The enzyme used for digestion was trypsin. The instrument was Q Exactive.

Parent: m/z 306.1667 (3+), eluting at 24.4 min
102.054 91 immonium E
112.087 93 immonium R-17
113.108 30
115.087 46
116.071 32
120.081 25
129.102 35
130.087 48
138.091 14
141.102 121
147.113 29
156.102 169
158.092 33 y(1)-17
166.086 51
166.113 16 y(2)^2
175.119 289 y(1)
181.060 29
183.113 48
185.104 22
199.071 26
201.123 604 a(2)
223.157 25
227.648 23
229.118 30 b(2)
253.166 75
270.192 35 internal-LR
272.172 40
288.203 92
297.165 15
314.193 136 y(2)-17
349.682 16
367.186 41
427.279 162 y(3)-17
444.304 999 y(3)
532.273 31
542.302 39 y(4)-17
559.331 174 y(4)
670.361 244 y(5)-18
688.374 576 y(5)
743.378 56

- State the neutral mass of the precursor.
  915.478 Da, the result of (m/z minus 1.00728) times 3.

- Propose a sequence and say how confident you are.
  {"DIEDLRR": 0.99}

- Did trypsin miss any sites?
  Missed cleavages: 1; C-terminal to R6.

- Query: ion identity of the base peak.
  m/z 444.304 is assigned as y(3), that is, the last 3 residues (LRR), charge 1+.

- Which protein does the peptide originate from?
  Formate--tetrahydrofolate ligase (fhs, S6A2T9, Treponema pedis), residues 170 to 176.

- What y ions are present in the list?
  y1, y2, y3, y4 and y5.